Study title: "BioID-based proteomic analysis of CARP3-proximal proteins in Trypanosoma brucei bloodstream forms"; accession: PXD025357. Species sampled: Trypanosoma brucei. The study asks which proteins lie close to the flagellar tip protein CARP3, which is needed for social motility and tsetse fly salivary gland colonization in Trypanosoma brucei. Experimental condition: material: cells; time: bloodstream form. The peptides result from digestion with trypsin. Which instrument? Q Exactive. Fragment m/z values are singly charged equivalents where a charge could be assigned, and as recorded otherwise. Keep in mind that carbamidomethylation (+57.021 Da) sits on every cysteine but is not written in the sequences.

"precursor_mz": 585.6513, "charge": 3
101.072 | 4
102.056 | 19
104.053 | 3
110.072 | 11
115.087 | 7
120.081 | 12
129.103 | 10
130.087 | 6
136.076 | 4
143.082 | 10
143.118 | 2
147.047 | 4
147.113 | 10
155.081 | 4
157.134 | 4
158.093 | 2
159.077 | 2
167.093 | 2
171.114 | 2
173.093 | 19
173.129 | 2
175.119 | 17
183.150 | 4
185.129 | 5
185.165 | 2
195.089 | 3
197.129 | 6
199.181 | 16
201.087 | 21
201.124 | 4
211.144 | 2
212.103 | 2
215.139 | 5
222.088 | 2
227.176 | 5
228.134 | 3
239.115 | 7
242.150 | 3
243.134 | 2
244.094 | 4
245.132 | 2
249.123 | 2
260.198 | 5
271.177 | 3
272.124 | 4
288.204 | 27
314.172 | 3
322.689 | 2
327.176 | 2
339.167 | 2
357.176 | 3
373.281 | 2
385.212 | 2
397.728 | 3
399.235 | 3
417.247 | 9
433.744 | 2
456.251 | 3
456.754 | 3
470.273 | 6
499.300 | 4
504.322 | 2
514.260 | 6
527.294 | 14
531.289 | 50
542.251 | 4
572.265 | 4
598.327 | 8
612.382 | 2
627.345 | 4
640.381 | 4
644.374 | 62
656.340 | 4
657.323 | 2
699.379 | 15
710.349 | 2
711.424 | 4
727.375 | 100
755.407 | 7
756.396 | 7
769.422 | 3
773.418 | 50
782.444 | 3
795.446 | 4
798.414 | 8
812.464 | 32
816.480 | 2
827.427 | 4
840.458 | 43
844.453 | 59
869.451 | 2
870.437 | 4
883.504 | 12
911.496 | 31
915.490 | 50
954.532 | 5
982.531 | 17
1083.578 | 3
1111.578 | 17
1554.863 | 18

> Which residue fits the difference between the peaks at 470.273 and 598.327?
It works out to 128.054, which fits glutamine (Q) (residue mass 128.059).

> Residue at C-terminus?
The residue is arginine (R).

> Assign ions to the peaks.
175.119,y1
288.204,y2
417.247,y3
531.289,y4
644.374,y5
322.689,y5^2
773.418,y6
844.453,y7
915.490,y8
1554.863,y13
201.087,b2
314.172,b3
470.273,b4
598.327,b5
727.375,b6
840.458,b7
911.496,b8
456.251,b8^2
982.531,b9
1111.578,b10
158.093,y1-NH3
271.177,y2-NH3
399.235,y3-H2O
514.260,y4-NH3
627.345,y5-NH3
755.407,y6-H2O
756.396,y6-NH3
827.427,y7-NH3
769.422,y13-NH3^2
710.349,b6-NH3
173.093,a2
699.379,a6
812.464,a7
883.504,a8
1083.578,a10
115.087,AA-CO internal
143.082,AA internal
157.134,IA-CO internal
185.129,IA internal
215.139,EL-CO internal
228.134,LN internal
243.134,EL internal
244.094,NE internal
272.124,AAE internal
339.167,ELN-H2O internal
357.176,ELN internal
385.212,EIAA internal
527.294,ELRQ internal
101.072,immonium Q
102.056,immonium E
456.754,b8^2 isotope

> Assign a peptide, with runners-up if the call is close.
AELRQEIAAELNELR
Est. probability: 0.99

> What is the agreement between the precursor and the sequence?
Expected m/z 585.6514; deviation -0.1 ppm.

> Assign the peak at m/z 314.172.
The ion b3 gives the peak at m/z 314.172; it corresponds to the first 3 residues (AEL), charge 1+.

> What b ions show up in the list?
b2, b3, b4, b5, b6, b7, b8, b9 and b10.